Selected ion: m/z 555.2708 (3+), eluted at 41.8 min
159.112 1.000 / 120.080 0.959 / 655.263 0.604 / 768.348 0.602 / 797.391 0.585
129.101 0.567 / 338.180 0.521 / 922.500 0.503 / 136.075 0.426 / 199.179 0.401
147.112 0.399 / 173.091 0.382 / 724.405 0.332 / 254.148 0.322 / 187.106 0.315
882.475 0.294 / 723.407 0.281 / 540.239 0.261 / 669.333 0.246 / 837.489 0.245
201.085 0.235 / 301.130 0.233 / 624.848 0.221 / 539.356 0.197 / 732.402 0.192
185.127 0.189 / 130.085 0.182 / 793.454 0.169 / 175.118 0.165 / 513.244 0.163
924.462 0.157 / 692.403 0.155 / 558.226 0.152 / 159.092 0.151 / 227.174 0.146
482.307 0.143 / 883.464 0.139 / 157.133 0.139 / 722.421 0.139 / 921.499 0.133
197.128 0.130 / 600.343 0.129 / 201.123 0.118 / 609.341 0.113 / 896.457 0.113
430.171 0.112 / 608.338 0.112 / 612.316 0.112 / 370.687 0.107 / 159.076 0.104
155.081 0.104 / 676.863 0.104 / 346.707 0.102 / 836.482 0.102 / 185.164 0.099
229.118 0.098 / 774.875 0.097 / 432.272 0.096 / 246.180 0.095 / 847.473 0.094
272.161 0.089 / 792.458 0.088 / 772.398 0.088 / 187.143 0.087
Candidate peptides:
#1 HFIDVGAGVIDSDYR: 90%
Molecular formula: C74H110N20O24; Calculated monoisotopic mass: 1662.8002 Da; Intensity explained: 32%; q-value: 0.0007; Taxon: Caenorhabditis elegans; Precursor neutral mass: 1662.791 Da
Interpreted peaks: imm(F) (120.080), y5 (655.263), y6 (768.348), b8 (797.391), y2 (338.180), imm(Y) (136.075), y4 (540.239), b6 (669.333), y1 (175.118), b4 (513.244), b9 (896.457), b5 (612.316), b7²⁺ (370.687)

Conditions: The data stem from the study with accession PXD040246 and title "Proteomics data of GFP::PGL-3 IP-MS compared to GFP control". The sample material stems from Caenorhabditis elegans. Sample details: material: embryos; treatment: heat stress (26 °C); extract: GFP-Trap immunoprecipitation. Digestion protease: trypsin. These are HCD spectra acquired on Orbitrap Exploris 480.